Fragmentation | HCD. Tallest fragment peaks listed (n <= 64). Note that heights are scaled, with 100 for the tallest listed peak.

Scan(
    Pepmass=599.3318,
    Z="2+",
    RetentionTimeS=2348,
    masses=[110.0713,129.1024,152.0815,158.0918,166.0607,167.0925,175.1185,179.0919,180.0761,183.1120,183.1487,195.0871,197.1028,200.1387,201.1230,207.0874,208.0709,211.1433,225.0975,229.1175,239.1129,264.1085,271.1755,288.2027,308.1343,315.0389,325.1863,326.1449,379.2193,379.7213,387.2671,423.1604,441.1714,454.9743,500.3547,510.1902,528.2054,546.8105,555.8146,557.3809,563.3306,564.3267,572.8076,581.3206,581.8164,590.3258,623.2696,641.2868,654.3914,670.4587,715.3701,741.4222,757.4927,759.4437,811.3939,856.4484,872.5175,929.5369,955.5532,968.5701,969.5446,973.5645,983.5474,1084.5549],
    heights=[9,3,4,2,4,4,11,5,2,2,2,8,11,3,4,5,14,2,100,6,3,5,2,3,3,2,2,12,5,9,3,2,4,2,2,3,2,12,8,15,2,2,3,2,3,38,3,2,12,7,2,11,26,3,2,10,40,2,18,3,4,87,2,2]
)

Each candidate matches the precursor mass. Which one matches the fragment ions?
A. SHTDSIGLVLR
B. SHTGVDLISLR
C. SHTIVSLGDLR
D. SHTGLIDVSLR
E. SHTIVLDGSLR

The answer is SHTDSIGLVLR, option A. Matched ions (b and y): 16 for A, 7 for B, 8 for C, 7 for D and 8 for E.

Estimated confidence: secure, 99%
Assignments: b2 225.0975; y9 973.5645; y8 872.5175; p-18(2+) 590.3258; y7 757.4927; y9-18 955.5532; y5 557.3809; b3 326.1449; y10-18(2+) 546.8105; y1 175.1185; a2 197.1028; immonium H 110.0713; y10(2+) 555.8146; y6 670.4587; b2-18 207.0874; internal-SI 201.1230; b4 441.1714; b5-18 510.1902; y2 288.2027; internal-HT 239.1129; b3-18 308.1343; y3 387.2671; b4-18 423.1604; y2-17 271.1755; b5 528.2054; internal-SI-18 183.1120; y4 500.3547; y1-17 158.0918; b8 811.3939; b6 641.2868